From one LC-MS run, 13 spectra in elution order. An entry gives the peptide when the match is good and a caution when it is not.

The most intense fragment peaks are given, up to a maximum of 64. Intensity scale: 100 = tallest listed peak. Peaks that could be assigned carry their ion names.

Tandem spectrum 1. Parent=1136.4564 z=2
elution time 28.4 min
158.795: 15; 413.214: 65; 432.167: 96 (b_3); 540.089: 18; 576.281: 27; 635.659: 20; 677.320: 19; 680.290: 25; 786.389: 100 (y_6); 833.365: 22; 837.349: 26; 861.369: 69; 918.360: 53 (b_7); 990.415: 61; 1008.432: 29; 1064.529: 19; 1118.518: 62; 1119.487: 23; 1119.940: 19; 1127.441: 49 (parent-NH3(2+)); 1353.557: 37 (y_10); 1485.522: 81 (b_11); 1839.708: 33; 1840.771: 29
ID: C[Carbamidomethyl]RDPHHDYC[Carbamidomethyl]EDWPEAQR at M+1 - 60%

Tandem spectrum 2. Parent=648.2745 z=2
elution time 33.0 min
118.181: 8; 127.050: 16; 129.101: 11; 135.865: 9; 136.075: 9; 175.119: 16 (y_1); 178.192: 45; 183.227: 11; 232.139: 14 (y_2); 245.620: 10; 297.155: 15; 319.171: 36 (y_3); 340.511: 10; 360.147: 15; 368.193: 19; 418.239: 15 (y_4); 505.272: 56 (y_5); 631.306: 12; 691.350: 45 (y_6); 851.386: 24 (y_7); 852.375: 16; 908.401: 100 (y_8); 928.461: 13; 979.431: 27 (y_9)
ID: GDSGAGC[Carbamidomethyl]WSVSGR - 99%
Modifications: carbamidomethylation on C7; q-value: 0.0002; Termini: one end was not made by the enzyme; Stretches of unproven order: G1-G4

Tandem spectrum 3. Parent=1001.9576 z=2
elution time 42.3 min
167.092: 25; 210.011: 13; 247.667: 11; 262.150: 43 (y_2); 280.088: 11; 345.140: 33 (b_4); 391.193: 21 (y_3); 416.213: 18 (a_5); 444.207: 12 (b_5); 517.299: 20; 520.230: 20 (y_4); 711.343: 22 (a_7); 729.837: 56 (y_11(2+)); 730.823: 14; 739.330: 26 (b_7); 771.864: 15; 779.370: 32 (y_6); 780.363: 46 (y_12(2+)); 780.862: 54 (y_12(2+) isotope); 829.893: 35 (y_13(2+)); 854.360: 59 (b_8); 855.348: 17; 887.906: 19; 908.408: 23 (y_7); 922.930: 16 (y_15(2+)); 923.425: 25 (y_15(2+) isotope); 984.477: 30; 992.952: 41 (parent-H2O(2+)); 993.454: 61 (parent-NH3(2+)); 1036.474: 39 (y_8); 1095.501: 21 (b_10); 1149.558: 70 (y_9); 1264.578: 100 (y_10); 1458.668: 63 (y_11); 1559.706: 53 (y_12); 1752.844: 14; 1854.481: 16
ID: GTADVTH[Carbamidomethyl]DLQEMKEESR - 90%
Modifications: carbamidomethylation on H7; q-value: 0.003; Stretches of unproven order: G1-T2, A3-D4, M12-K13, S16-R17

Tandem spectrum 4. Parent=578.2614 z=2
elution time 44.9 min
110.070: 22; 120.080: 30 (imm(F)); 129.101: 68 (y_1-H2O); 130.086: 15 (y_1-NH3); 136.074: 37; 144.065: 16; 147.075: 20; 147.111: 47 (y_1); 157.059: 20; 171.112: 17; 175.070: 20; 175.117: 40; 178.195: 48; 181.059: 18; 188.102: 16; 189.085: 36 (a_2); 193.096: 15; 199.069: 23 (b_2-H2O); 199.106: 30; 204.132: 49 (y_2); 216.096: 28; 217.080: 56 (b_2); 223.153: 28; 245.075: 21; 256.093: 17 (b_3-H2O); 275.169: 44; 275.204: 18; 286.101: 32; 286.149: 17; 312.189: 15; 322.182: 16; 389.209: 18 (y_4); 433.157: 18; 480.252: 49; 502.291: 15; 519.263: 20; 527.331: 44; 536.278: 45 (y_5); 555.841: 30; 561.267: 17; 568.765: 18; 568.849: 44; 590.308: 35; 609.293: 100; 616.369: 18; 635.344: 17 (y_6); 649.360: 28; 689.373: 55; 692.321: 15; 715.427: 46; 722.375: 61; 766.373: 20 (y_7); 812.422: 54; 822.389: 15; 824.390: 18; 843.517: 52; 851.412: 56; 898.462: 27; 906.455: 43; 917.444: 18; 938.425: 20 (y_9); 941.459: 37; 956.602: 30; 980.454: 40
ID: DTGDMVFANGK at M+1 - 98%
Modifications: none; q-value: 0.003; Stretches of unproven order: D1-T2, G3-D4, A8-N9

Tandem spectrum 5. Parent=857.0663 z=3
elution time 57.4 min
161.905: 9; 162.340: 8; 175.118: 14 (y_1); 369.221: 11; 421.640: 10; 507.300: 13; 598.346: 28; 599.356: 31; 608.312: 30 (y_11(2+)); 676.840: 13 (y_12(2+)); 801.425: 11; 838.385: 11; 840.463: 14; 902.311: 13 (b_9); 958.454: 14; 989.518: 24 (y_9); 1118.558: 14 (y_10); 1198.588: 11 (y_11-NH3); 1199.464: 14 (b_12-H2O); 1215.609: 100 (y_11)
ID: GGDDGDHFTITTHPESNQGILTTR - 90%
Modifications: none; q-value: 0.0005; Termini: one end was not made by the enzyme; Stretches of unproven order: G1-T9, I10-T12, S16-T23

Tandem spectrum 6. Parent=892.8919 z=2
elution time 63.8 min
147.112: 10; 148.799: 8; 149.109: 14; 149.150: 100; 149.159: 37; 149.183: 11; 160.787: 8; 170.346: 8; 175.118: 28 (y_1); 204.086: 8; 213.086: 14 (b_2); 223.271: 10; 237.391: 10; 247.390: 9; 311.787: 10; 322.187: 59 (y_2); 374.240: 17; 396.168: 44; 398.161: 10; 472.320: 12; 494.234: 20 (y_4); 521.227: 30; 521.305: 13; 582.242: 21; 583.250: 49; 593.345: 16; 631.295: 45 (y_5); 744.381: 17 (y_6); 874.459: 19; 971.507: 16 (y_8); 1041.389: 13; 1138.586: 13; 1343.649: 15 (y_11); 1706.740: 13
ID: PDNDNEENLIHGDFR - 99%
Modifications: none; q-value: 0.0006; Termini: one end was not made by the enzyme; Stretches of unproven order: P1-D2, N3-D4, N5-E7, N8-L9, G12-D13

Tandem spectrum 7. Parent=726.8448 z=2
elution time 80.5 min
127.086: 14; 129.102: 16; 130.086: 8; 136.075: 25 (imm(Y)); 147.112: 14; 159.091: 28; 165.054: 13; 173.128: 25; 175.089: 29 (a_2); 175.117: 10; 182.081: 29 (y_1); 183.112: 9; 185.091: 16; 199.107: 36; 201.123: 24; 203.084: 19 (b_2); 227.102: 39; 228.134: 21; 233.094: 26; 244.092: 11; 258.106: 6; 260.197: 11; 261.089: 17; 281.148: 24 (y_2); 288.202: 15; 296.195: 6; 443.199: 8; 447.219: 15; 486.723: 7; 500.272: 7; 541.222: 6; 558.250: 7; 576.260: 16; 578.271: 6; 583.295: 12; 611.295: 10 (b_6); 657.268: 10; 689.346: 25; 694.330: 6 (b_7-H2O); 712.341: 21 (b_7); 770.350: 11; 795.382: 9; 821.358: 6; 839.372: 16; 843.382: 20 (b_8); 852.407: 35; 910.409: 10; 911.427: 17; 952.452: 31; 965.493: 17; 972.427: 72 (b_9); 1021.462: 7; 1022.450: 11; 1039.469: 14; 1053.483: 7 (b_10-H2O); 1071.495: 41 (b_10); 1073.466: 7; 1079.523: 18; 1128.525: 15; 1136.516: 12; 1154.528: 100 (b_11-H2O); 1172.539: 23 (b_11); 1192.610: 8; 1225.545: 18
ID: AMLGTHTMEVTVY - 99%
Modifications: none; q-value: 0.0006; Termini: one end was not made by the enzyme; Stretches of unproven order: A1-M2, L3-H6

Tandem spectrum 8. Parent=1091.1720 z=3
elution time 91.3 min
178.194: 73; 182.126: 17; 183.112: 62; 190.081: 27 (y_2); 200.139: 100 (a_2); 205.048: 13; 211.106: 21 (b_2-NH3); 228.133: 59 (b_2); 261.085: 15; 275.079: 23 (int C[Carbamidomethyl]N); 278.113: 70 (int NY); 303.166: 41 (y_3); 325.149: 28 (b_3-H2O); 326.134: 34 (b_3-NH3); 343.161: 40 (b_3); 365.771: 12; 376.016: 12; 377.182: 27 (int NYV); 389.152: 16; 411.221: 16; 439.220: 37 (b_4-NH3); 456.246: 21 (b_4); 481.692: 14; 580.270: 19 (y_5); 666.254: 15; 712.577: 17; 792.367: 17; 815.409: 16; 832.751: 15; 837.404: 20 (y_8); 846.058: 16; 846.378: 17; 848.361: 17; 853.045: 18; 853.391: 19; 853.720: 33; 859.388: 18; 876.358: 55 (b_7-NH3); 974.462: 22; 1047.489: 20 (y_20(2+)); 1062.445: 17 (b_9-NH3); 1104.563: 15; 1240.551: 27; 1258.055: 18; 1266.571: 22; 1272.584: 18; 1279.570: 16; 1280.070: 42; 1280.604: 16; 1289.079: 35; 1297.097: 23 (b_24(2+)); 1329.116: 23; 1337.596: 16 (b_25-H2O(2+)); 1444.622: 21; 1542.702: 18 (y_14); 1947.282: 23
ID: QVDLC[Carbamidomethyl]NYVSVNGATAHPHIENDGTVYNIGN - 90%
Modifications: carbamidomethylation on C5; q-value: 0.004; Termini: one end was not made by the enzyme; Stretches of unproven order: Q1-V2, C5-V10, N11-H16, P17-D22, G23-T24, Y26-N27, G29-N30

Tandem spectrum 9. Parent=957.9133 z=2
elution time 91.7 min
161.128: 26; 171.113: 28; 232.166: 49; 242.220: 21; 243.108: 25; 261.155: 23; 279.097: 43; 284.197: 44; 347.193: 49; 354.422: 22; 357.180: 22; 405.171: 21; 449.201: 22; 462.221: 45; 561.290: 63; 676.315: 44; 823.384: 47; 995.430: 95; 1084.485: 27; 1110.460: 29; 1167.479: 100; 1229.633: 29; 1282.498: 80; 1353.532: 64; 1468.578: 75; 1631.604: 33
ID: none found

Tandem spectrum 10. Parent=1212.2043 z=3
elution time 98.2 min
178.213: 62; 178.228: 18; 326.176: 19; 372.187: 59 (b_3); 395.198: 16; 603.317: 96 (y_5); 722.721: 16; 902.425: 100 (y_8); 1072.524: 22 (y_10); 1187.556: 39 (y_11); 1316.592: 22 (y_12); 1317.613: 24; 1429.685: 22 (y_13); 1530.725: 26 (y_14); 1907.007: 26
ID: NKEPSEVDDAEDKC[Carbamidomethyl]ENMITIEN[Deamidated]GIPSDPLDMK - 90%
Modifications: carbamidomethylation on C14 and deamidation on N22; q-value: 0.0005; Stretches of unproven order: N1-E3, P4-I18, G23-I24, P25-D27, P28-K32

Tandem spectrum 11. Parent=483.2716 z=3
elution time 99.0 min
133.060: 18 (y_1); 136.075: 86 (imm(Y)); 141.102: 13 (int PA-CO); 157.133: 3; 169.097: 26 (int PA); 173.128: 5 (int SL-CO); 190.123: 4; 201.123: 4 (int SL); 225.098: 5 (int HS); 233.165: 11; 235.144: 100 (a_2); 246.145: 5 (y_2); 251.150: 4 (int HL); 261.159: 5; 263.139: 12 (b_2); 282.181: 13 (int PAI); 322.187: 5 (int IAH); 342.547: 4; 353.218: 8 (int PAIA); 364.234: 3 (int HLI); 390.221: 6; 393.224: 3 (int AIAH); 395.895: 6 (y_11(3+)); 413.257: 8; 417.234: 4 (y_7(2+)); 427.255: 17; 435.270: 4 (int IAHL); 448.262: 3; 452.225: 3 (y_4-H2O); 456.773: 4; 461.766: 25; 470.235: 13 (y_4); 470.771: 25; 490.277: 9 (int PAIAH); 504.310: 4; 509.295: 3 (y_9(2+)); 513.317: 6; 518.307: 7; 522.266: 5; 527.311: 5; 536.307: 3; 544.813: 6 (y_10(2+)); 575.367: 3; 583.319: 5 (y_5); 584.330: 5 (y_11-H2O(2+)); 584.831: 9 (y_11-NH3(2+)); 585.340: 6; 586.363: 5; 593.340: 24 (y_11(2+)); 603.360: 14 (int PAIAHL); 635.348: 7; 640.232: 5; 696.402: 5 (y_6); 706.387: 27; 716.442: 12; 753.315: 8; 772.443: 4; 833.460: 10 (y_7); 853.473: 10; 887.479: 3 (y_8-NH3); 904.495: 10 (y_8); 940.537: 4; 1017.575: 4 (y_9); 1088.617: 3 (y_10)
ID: YVPAIAHLIHSLN - 99%
Modifications: none; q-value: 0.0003; Termini: one end was not made by the enzyme; Stretches of unproven order: Y1-V2, H10-S11

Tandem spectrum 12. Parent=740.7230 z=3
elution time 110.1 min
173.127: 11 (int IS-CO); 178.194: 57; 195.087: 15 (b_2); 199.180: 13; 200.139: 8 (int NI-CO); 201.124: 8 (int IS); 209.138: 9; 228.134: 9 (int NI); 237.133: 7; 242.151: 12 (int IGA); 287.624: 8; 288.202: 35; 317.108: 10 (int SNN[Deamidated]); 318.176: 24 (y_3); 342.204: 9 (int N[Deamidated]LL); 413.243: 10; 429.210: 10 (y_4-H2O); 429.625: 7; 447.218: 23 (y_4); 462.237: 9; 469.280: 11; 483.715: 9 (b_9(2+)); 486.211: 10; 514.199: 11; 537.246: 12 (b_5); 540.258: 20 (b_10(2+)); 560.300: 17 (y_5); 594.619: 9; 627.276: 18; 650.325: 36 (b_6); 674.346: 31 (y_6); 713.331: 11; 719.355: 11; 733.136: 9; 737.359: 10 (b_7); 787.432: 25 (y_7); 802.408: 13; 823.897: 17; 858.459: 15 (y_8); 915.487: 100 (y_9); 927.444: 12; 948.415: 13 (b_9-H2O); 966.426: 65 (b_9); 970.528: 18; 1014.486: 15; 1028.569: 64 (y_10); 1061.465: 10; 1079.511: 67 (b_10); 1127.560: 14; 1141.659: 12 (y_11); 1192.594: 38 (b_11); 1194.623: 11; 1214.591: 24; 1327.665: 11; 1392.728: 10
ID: GHLDNISNN[Deamidated]LLIGAINIENGK - 55% / GHLDNISN[Deamidated]NLLIGAINIENGK - 40%

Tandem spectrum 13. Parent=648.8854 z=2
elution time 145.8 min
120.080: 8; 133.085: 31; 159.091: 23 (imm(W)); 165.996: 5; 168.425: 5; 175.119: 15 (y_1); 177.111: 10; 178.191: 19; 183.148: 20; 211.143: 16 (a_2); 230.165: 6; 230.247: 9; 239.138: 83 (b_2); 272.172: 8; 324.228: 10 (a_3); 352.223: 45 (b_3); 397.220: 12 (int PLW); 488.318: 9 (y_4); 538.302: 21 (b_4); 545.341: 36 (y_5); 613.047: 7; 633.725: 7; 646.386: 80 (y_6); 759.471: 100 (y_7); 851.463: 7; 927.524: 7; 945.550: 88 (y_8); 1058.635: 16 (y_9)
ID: [Formyl]-IPLWLTGSLLR - 90%
Modifications: formylation on the N-terminus; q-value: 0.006; Stretches of unproven order: I1-P2, S8-L10

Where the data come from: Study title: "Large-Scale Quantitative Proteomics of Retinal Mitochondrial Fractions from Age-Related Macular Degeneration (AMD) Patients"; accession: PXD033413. Species sampled: Homo sapiens. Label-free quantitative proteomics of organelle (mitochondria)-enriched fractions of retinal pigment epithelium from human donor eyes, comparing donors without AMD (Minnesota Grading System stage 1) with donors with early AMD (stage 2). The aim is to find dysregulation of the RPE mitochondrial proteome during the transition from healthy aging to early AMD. Recorded for this sample: material: retinal pigment epithelium, organelle-enriched fraction; clinical group: no AMD (Minnesota Grading System stage 1). The peptides result from digestion with trypsin. The instrument used was Orbitrap Fusion Lumos.